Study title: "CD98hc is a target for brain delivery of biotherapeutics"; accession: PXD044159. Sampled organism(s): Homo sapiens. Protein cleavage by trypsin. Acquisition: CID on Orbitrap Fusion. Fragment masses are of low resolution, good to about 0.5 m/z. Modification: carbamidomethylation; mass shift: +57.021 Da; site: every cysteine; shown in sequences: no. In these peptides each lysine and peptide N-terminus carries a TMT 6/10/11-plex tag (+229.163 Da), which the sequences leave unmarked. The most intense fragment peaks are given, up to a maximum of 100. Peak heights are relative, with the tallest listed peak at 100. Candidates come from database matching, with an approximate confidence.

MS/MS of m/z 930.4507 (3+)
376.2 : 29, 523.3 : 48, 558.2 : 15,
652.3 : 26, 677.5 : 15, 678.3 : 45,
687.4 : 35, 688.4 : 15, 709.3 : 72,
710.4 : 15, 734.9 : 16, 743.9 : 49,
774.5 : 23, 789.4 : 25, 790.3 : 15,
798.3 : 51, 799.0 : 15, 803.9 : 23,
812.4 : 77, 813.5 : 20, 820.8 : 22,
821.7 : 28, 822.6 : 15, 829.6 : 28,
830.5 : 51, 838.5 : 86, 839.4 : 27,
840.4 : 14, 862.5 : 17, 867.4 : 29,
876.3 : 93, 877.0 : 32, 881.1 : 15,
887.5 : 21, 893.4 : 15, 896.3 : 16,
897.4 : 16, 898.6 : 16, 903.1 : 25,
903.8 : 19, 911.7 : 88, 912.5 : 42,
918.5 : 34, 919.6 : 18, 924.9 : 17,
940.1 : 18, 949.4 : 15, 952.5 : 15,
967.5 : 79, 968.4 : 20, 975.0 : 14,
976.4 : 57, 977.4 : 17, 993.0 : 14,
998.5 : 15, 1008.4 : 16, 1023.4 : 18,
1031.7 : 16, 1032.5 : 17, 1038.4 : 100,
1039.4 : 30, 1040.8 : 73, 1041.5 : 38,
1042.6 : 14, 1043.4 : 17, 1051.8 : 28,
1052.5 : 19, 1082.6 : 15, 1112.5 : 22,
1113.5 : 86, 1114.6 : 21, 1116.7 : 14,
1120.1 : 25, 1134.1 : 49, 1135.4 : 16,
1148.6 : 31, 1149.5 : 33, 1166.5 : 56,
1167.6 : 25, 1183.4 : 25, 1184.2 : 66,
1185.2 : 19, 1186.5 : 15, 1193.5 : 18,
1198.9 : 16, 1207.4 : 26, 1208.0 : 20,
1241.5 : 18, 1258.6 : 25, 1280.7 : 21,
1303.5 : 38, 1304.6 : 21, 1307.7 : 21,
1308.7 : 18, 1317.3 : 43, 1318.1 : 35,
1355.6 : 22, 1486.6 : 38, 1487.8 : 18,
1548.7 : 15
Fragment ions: 376.2: y1 | 523.3: y2 | 709.3: y3 | 838.5: y4 | 967.5: y5 | 1038.4: y6 | 1166.5: y7 | 1303.5: y8 | 652.3: y8^2 | 1548.7: y10 | 896.3: y12^2 | 940.1: y13^2 | 1008.4: y14^2 | 1051.8: y15^2 | 1116.7: y16^2 | 558.2: b3 | 687.4: b4 | 774.5: b5 | 998.5: b7 | 1113.5: b8 | 1241.5: b9 | 1355.6: b10 | 678.3: b10^2 | 1486.6: b11 | 743.9: b11^2 | 812.4: b12^2 | 876.3: b13^2 | 976.4: b15^2 | 1040.8: b16^2 | 1134.1: b17^2 | 1207.4: b18^2 | 949.4: y5-H2O | 893.4: b6-H2O | 734.9: b11-H2O^2 | 911.7: b14^2 or b6 | 688.4: b4 M+1 | 710.4: y3 M+1 | 839.4: y4 M+1 | 968.4: y5 M+1 | 1039.4: y6 M+1 | 1114.6: b8 M+1 | 1167.6: y7 M+1 | 1304.6: y8 M+1 | 1487.8: b11 M+1
Match: SQLESHSDQNMHQAEEWFK
Conf.: secure
PTMs: only the fixed ones | Calculated monoisotopic mass: 2788.3281 Da | Explained intensity: 56% | Bond coverage: 16 of 18 | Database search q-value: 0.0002 | Neutral mass: 2788.330 Da | Stretches of unproven order: S1-L3